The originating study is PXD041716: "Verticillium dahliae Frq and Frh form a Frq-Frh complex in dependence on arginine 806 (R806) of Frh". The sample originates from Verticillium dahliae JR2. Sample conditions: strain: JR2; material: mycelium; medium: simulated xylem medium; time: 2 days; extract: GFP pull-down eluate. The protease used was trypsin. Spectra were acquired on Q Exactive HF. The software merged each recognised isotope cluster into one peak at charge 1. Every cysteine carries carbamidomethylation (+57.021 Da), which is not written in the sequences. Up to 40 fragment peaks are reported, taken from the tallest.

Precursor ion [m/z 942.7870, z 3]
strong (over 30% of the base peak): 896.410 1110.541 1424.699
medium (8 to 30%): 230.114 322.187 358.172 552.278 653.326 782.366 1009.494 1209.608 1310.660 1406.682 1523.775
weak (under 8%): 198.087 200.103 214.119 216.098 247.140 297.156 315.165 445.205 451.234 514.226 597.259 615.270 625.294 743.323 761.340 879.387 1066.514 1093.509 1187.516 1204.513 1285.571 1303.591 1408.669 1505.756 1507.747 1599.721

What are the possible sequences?
SAAQSSTQTNNGGVVNTVTLNETTEFR
Confidence: almost certain

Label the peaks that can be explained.
- 322.19: y2
- 451.23: y3
- 552.28: y4
- 653.33: y5
- 782.37: y6
- 896.41: y7
- 1009.49: y8
- 1110.54: y9
- 1209.61: y10
- 1310.66: y11
- 1424.70: y12
- 1523.78: y13
- 230.11: b3
- 358.17: b4
- 445.21: b5
- 761.34: b8
- 1204.51: b13
- 1303.59: b14
- 879.39: y7-NH3
- 1093.51: y9-NH3
- 1406.68: y12-H2O
- 1505.76: y13-H2O
- 514.23: b6-H2O
- 615.27: b7-H2O
- 743.32: b8-H2O
- 1285.57: b14-H2O
- 1599.72: b17-H2O
- 198.09: int. QS-H2O
- 200.10: int. AQ
- 214.12: int. VN
- 216.10: int. QS
- 297.16: int. VNT-H2O
- 315.17: int. VNT